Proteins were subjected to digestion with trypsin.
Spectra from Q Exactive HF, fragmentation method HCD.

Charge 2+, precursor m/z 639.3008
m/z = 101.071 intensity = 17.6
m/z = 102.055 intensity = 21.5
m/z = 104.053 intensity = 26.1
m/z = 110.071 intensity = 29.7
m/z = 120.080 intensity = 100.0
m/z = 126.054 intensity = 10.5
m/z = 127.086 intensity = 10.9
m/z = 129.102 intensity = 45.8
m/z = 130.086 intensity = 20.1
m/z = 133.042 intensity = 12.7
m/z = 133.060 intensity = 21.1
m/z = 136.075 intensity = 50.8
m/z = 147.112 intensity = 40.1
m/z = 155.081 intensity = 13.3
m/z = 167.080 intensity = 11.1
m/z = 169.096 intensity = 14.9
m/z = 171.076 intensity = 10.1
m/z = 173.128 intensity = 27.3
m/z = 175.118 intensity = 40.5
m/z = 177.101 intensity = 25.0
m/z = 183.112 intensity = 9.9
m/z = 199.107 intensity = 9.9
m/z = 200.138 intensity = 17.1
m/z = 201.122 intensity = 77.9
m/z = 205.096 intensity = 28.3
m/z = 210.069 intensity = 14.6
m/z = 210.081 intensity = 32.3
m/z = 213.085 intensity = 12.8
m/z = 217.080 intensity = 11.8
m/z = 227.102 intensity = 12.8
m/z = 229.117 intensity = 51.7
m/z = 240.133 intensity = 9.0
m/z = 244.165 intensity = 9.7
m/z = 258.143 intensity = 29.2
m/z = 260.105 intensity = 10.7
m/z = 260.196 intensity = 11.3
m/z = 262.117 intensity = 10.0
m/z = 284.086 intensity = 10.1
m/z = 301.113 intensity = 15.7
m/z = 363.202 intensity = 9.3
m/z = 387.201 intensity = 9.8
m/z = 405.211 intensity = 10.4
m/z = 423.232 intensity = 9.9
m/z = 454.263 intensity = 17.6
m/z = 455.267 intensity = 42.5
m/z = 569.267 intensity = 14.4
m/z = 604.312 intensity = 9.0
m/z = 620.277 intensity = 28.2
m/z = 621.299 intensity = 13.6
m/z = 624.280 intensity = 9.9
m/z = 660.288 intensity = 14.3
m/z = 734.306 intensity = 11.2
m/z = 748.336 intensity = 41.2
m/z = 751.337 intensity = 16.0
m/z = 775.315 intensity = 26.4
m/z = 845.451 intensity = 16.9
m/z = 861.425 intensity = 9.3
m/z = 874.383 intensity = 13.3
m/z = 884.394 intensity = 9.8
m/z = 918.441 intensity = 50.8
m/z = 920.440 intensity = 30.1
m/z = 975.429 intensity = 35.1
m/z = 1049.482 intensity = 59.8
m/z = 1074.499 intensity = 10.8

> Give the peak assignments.
175.118 -> y1 | 620.277 -> y5 | 748.336 -> y6 | 861.425 -> y7 | 918.441 -> y8 | 1049.482 -> y9 | 229.117 -> b2 | 201.122 -> a2 | 101.071 -> imm. Q | 102.055 -> imm. E | 104.053 -> imm. M | 133.042 -> imm. C(cam)

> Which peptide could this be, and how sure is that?
VEMGIQC[Carbamidomethyl]LGDR (0.99)

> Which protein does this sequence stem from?
Uncharacterized protein LOC116288165 isoform X1 (LOC116288165, A0A6P8HDY0, Actinia tenebrosa), residues 94 to 104.

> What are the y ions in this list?
y1, y5, y6, y7, y8 and y9.